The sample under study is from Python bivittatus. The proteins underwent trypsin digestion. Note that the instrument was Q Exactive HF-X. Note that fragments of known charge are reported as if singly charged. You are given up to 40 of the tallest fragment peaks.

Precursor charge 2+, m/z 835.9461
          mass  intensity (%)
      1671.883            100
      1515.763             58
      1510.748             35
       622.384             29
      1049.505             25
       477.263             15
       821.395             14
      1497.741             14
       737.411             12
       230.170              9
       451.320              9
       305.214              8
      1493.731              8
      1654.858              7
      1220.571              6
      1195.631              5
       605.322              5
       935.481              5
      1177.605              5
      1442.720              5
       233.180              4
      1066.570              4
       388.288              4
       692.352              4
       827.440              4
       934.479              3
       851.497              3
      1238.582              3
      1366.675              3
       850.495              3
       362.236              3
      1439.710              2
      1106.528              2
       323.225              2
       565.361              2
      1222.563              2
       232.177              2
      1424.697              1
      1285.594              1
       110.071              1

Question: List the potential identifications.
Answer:
#1 [+304.2071]-GDQSEIN[+0.9840]GNK[+304.2071]	near certain, 99%

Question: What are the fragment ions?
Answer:
y1 +K[+304.2071] 451.320
y2 +N 565.361
y3 +G 622.384
y4 +N[+0.9840] 737.411
y5 +I 850.495
y7 +SE 1066.570
b1 +[+304.2071]-G 362.236
b2 +D 477.263
b3 +Q 605.322
b4 +S 692.352
b5 +E 821.395
b6 +I 934.479
b7 +N[+0.9840] 1049.505
b8 +G 1106.528
b9 +N 1220.571
y8-17 1177.605
tag ion 305.214

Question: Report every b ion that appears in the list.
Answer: b1, b2, b3, b4, b5, b6, b7, b8 and b9.

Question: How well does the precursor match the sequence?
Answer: The error is +0.5 ppm, given a calculated m/z of 835.9457.

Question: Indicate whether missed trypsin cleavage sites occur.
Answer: The peptide contains none.